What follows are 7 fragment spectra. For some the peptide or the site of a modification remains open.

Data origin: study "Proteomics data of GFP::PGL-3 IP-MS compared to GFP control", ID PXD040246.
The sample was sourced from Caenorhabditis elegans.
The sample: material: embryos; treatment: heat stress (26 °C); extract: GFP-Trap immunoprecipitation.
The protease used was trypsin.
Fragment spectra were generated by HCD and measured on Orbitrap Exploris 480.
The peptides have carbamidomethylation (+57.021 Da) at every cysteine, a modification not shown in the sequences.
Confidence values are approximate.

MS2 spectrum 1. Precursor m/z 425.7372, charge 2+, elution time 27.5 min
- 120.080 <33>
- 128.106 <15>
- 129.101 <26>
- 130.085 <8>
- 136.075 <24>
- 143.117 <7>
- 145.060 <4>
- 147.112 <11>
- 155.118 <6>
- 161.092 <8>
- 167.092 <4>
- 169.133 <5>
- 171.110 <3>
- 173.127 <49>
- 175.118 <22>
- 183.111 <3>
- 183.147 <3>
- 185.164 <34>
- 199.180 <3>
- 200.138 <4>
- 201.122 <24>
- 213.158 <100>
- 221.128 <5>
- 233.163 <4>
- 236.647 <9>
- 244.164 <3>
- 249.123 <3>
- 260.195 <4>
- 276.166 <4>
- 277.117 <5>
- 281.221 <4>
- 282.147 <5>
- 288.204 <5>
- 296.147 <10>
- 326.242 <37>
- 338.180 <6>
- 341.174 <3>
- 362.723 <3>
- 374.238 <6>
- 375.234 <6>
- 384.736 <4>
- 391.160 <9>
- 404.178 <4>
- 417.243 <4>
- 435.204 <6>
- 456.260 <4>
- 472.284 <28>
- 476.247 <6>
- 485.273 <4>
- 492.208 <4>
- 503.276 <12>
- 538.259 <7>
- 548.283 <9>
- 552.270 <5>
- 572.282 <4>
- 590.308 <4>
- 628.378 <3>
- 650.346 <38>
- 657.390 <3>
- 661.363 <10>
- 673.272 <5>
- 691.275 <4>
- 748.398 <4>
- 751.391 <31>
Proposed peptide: VTFENLK
Confidence in the match: 0.95
Alternative assignments: none close
Modified residues: none | Mass error: +0.3 ppm | Stretches of unproven order: none
Annotation: 120.08 [immonium F], 129.10 [y1-H2O], 130.09 [y1-NH3], 147.11 [y1], 173.13 [a2], 183.11 [b2-H2O], 201.12 [b2], 260.20 [y2], 374.24 [y3], 391.16 [internal FEN], 485.27 [y4-H2O], 492.21 [internal TFEN], 503.28 [y4], 650.35 [y5], 751.39 [y6]

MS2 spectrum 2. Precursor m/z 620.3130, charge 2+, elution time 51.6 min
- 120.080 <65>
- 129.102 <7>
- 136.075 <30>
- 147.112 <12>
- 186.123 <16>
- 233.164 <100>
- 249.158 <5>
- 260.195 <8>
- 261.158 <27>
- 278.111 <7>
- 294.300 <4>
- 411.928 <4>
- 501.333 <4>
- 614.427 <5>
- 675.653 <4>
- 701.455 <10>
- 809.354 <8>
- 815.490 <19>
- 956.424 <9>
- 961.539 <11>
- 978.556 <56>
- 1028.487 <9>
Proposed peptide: no confident match

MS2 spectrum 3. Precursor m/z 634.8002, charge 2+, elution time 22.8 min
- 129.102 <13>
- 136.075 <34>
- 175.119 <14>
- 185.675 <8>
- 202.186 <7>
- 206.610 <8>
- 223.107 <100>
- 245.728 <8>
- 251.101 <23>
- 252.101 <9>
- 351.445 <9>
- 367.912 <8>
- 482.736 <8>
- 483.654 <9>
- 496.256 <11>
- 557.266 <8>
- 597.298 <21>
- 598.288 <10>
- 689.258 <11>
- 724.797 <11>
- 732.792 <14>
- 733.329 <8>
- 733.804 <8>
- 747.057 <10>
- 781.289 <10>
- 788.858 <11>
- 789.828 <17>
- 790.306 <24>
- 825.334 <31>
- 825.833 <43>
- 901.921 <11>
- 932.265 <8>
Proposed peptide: unknown

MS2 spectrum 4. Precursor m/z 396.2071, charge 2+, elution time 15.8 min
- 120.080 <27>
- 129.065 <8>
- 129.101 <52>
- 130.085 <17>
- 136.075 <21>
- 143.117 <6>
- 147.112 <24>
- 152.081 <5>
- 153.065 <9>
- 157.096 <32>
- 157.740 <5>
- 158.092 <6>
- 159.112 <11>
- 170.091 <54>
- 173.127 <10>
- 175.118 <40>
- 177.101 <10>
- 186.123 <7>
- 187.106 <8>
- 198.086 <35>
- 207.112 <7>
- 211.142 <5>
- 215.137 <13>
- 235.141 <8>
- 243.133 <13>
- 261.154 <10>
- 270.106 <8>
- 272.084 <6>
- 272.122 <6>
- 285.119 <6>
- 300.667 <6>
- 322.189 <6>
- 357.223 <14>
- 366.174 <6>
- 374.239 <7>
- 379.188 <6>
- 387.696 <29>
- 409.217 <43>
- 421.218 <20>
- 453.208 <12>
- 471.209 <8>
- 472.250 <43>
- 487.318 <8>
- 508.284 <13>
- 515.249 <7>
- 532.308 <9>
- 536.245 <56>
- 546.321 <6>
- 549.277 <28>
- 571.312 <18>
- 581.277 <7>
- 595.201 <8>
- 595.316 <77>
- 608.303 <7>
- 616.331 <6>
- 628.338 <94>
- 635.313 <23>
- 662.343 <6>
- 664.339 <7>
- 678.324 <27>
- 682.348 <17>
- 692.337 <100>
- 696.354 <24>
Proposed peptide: VGVDVM(+15.99)R
Confidence in the match: 0.85
Alternative assignments: other - 0.15
Modified residues: oxidation on M6 | Mass error: -1.4 ppm | From protein: L-aminoadipate-semialdehyde dehydrogenase-phosphopantetheinyl transferase (CELE_T04G9.4, Q22171) | Stretches of unproven order: V5-M6
Annotation: 129.10 [a2], 157.10 [b2], 158.09 [y1-NH3], 175.12 [y1], 272.12 [internal GVD], 357.22 [y3-CH4SO], 387.70 [precursor-NH3++], 421.22 [y3], 472.25 [y4-CH4SO], 536.25 [y4], 571.31 [y5-CH4SO], 628.34 [y6-CH4SO], 635.31 [y5], 692.34 [y6]

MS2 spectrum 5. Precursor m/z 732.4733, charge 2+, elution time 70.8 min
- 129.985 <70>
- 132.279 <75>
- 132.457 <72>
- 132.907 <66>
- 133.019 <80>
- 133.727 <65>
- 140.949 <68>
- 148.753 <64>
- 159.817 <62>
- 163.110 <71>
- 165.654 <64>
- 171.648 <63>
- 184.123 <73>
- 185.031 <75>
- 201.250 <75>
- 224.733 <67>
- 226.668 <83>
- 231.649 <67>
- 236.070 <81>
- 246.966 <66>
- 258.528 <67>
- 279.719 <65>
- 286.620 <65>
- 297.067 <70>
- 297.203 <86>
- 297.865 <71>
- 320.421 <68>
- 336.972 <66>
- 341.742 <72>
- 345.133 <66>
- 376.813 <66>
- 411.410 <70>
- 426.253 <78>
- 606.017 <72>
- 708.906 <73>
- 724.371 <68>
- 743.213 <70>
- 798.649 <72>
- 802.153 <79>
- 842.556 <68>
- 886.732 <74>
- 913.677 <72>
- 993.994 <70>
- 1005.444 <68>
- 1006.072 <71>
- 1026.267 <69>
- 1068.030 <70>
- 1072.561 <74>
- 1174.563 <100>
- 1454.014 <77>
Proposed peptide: unassigned

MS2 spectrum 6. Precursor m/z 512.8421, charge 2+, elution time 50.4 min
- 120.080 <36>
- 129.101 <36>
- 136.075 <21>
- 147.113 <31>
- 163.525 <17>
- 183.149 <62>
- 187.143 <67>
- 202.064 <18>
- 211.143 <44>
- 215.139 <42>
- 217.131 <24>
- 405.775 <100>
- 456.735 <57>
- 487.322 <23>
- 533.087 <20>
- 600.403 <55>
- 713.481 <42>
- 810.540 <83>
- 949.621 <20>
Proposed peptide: ITPLIINLK
Confidence in the match: 0.95
Alternative assignments: none close
Modified residues: none | Mass error: +0.4 ppm | From protein: Beta-1,3-galactosyltransferase sqv-2 (sqv-2, Q9N491) | Stretches of unproven order: I1-T2, I6-L8
Annotation: 129.10 [y1-H2O], 147.11 [y1], 183.15 [internal PL-CO], 187.14 [a2], 211.14 [internal PL], 215.14 [b2], 405.78 [y7++], 487.32 [y4], 600.40 [y5], 713.48 [y6], 810.54 [y7]

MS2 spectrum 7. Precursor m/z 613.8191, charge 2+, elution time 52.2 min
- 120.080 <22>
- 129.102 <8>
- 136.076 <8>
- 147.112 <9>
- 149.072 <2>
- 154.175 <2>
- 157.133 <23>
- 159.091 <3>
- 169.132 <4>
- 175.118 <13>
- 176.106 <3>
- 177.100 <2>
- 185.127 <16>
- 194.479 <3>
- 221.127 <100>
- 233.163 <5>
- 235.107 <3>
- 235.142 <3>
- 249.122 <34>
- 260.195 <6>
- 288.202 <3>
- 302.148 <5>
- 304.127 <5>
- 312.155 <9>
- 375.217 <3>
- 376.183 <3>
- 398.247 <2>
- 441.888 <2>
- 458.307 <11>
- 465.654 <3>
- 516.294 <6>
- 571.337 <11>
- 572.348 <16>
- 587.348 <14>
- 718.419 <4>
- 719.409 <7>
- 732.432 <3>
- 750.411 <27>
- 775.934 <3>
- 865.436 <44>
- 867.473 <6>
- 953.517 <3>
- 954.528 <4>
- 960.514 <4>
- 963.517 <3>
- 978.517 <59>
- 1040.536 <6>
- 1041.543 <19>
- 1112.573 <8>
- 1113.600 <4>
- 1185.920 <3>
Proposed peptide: TFLDYEGLIR
Confidence in the match: 0.90
Alternative assignments: none close
Modified residues: none | Mass error: -8.7 ppm | From protein: INTegrator complex Subunit homolog (ints-2, E5QCH1) | Stretches of unproven order: T1-F2, G7-L8
Annotation: 120.08 [immonium F], 136.08 [immonium Y], 175.12 [y1], 221.13 [a2], 249.12 [b2], 288.20 [y2], 376.18 [internal FLD], 458.31 [y4], 587.35 [y5], 750.41 [y6], 865.44 [y7], 960.51 [y8-H2O], 978.52 [y8]